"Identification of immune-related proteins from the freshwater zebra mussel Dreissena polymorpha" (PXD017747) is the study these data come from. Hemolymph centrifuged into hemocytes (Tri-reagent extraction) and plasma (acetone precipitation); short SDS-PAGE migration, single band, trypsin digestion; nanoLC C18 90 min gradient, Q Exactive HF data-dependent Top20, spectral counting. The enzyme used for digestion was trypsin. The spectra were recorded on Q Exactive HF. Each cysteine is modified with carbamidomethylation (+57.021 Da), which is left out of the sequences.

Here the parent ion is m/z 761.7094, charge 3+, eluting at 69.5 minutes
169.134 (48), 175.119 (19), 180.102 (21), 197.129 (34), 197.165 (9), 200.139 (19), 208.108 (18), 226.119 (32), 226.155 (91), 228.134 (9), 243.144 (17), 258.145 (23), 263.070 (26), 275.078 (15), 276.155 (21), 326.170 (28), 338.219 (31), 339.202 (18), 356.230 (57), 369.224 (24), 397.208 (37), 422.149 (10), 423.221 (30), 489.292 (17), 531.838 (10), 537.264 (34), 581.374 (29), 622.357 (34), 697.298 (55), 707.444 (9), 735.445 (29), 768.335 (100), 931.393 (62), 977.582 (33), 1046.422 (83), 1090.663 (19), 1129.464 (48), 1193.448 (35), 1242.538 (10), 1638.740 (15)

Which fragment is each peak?
* 276.155 = y2
* 423.221 = y3
* 537.264 = y4
* 697.298 = y5
* 768.335 = y6
* 931.393 = y7
* 243.144 = b2
* 356.230 = b3
* 581.374 = b5
* 258.145 = y2-H2O
* 1638.740 = y14-CH4SO
* 226.119 = b2-NH3
* 338.219 = b3-H2O
* 339.202 = b3-NH3
* 169.134 = internal PV-CO
* 197.129 = internal PV
* 200.139 = internal NL-CO
* 226.155 = internal PK
* 228.134 = internal NL
* 275.078 = internal CN
* 422.149 = internal CNF

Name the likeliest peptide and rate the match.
{"KNLPKPVDALM[+15.9949]EYACNFEK": 0.99}